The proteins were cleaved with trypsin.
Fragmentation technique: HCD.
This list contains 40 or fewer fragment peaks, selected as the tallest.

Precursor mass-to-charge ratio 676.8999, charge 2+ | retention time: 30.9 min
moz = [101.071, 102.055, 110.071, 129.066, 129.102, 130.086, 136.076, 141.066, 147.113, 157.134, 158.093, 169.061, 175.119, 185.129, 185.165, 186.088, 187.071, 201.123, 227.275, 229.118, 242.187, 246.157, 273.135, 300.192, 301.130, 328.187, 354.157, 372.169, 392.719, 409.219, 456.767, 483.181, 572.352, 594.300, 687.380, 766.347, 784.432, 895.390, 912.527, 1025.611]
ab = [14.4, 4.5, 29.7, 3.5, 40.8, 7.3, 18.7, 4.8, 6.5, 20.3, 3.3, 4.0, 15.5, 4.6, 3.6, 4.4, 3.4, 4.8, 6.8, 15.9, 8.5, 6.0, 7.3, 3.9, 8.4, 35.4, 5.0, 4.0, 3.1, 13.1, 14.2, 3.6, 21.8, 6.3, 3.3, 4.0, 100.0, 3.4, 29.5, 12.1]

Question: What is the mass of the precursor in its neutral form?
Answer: 1351.785 Da, calculated as (m/z − 1.00728) × 2.

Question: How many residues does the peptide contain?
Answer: A total of 12 residues.

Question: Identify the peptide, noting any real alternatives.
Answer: LDVIKPDGQVLR [99%]

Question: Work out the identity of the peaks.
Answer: 101.071: imm. Q, 158.093: y1-NH3, 175.119: y1, 186.088: int. GQ, 201.123: a2, 229.118: b2, 242.187: int. IK, 300.192: a3, 328.187: b3, 392.719: y7++, 456.767: y8++, 572.352: y5, 687.380: y6, 784.432: y7, 912.527: y8, 1025.611: y9

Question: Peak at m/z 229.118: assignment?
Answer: The signal at m/z 229.118 corresponds to b2, namely the first 2 residues (LD), charge 1+.